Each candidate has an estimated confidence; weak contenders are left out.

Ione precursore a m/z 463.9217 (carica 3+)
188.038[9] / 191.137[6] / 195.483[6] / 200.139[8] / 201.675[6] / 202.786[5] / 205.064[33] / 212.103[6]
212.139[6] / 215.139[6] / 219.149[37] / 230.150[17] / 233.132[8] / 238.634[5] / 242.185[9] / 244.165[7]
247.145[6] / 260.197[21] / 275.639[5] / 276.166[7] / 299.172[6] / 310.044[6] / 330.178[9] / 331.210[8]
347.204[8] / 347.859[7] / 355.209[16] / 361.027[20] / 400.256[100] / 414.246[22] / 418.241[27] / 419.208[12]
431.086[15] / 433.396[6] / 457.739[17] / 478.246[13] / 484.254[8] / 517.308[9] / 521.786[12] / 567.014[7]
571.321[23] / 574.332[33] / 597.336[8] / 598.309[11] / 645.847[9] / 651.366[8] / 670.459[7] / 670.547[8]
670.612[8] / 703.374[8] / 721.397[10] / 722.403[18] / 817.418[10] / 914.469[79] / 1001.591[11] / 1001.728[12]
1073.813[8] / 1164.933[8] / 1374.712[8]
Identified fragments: 276.166 y(2) +TR; 347.204 y(3) +A; 418.241 y(4) +A; 517.308 y(5) +V; 574.332 y(6) +G; 703.374 y(7) +E; 817.418 y(8) +N; 914.469 y(9) +P; 457.739 y(9) 2+; 521.786 y(10) 2+ +K; 645.847 y(12) 2+ +FT; 247.145 b(2) +VF; 330.178 b(3)-H2O; 478.246 b(9)-NH3 2+; 219.149 a(2); 299.172 internal GVAA
Peptide matches:
- VFTKPNEGVAATR (prob. 99%)
Modified residues: none
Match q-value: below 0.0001
Protein: Glycosyl transferase (CT0216, Q8KFV4)

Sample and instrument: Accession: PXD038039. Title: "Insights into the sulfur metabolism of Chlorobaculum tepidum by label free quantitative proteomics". This one is from Chlorobaculum tepidum TLS. Sample conditions: material: whole cell lysate; time: 20 hours post incubation. Digestion enzyme: trypsin. Tandem mass spectra were obtained by HCD.